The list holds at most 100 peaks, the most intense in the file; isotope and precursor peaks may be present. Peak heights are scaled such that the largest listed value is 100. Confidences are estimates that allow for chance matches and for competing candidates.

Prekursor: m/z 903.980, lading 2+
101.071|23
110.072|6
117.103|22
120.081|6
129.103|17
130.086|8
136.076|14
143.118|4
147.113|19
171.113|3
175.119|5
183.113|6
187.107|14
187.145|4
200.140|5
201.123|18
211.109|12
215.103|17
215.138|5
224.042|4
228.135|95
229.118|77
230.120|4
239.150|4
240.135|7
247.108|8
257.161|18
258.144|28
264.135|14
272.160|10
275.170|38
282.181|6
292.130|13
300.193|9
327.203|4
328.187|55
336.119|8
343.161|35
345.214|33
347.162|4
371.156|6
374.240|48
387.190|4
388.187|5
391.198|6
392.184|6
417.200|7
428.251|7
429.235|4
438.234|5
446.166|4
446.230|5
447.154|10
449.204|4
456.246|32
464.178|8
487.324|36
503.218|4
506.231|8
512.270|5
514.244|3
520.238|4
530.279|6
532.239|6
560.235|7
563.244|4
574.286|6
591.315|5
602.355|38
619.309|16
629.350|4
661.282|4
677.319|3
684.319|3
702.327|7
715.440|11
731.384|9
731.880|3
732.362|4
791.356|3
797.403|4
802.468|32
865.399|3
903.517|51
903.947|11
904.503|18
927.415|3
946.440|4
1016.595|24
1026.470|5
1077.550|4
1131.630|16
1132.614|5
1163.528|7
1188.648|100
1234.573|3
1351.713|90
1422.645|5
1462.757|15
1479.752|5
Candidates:
- LDVQYGDITSIDIVQK: 0.99
Modifications: none
Calculated mass: 1805.9411 Da
Cleavages seen: 13 of 15
Protein match: NADH dehydrogenase-like protein YutJ (yutJ, O32117)
Explained peaks:
147.113 y1
275.170 y2
374.240 y3
487.324 y4
602.355 y5
715.440 y6
802.468 y7
1016.595 y9
1131.630 y10
1188.648 y11
1351.713 y12
229.118 b2
328.187 b3
456.246 b4
619.309 b5
791.356 b7
129.103 y1-H2O
130.086 y1-NH3
257.161 y2-H2O
258.144 y2-NH3
1462.757 y13-NH3
731.384 y13-H2O(2+)
211.109 b2-H2O
438.234 b4-H2O
201.123 a2
300.193 a3
428.251 a4
591.315 a5
187.107 int. DV-CO
187.145 int. IT-CO
200.140 int. VQ-CO
215.103 int. DV
215.138 int. IT
228.135 int. VQ
264.135 int. QY-CO
292.130 int. QY
336.119 int. YGD
343.161 int. DVQ
387.190 int. GDIT
391.198 int. VQY
417.200 int. DITS
429.235 int. SIDI
449.204 int. YGDI
464.178 int. QYGD
101.071 imm Q
136.076 imm Y
230.120 b2 isotope
731.880 y13-H2O(2+) isotope

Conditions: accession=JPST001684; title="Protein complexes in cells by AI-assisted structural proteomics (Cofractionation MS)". Taxon: Bacillus subtilis subsp. subtilis str. 168. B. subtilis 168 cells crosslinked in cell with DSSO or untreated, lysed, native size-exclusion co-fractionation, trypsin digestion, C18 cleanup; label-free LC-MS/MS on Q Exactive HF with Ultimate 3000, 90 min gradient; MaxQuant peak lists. Enzymatic digestion was performed using trypsin.